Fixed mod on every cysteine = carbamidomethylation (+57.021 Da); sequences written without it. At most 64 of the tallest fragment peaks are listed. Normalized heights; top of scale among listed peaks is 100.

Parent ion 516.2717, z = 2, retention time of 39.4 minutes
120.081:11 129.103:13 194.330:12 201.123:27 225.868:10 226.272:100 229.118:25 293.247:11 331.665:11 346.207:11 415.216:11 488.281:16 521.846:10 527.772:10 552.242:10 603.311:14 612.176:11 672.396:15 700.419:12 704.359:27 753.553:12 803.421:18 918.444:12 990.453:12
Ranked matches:
1. LDVTDAAAQK | near certain
Mods: none; Chemical formula: C43H74N12O17; Matched intensity: 39%; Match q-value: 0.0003; Residues the ladder does not order: A8-K10
Fragment matches: y7 = 704.359; a2 = 201.123; b2 = 229.118; y8 = 803.421; y5 = 488.281; y6 = 603.311; y1-18 = 129.103; y9 = 918.444; y3 = 346.207

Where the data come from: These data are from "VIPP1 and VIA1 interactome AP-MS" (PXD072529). Species in the dataset: Synechocystis sp. PCC 6803 and Chlamydomonas reinhardtii. Recorded for this sample: extract: co-immunoprecipitation eluate, in-gel trypsin digest. The protease used was trypsin. Frag. method: HCD.